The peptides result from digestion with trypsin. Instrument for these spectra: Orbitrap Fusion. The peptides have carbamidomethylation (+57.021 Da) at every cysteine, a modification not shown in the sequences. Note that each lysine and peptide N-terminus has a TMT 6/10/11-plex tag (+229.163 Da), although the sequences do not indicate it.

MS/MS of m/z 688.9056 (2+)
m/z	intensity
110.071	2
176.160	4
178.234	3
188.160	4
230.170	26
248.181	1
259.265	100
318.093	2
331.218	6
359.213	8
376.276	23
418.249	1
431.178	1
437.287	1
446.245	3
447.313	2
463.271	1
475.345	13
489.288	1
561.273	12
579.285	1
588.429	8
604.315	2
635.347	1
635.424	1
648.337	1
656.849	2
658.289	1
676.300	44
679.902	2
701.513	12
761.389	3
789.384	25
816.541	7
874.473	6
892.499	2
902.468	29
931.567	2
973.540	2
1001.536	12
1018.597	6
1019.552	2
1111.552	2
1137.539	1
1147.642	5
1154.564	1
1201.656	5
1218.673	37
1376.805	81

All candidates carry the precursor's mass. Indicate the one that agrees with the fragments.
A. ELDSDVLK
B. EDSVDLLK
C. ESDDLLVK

C = ESDDLLVK.

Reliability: 0.99
Marked peaks: 230.170 (whole tag), 318.093 (internal-SDD), 331.218 (a1), 359.213 (b1), 376.276 (y1), 418.249 (a2), 431.178 (internal-SDDL), 446.245 (b2), 475.345 (y2), 561.273 (b3), 588.429 (y3), 658.289 (b4-H2O), 676.300 (b4), 679.902 (precursor-H2O 2+), 701.513 (y4), 761.389 (a5), 789.384 (b5), 816.541 (y5), 874.473 (a6), 902.468 (b6), 931.567 (y6), 973.540 (a7), 1001.536 (b7), 1018.597 (y7), 1376.805 (precursor)